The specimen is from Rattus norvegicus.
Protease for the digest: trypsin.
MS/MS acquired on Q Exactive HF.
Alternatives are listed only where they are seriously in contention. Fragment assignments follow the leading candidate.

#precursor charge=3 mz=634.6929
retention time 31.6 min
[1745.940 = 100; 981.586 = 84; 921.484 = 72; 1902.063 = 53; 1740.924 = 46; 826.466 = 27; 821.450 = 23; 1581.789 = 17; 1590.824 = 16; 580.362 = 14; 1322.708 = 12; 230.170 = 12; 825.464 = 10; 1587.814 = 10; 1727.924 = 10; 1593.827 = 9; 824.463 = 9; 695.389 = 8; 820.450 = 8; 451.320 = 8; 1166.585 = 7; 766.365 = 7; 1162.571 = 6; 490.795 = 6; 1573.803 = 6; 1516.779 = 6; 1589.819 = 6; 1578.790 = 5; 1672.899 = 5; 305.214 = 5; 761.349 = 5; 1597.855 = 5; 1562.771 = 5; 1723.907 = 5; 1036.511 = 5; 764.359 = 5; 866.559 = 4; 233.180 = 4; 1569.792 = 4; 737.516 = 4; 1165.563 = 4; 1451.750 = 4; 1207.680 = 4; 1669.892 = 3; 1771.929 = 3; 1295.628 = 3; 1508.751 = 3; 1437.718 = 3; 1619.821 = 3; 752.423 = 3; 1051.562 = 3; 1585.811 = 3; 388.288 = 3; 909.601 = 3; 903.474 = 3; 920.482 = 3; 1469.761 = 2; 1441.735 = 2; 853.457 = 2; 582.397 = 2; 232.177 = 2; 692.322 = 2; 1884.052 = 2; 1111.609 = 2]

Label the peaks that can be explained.
- 981.586: b3
- 921.484: y5
- 1902.063: p
- 580.362: y2
- 1322.708: b6
- 695.389: y3
- 451.320: y1
- 305.214: whole tag
- 1036.511: y6
- 866.559: b2
- 737.516: b1
- 1165.563: y7
- 1451.750: b7
- 1207.680: b5
- 903.474: y5-H2O

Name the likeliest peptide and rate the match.
1) [+304.2071]-K[+304.2071]EDPEDEK[+304.2071]: very high, 99%

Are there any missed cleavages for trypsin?
After K1; 1 in total.

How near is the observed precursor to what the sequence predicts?
With a calculated m/z of 634.6927, the error comes to +0.3 ppm.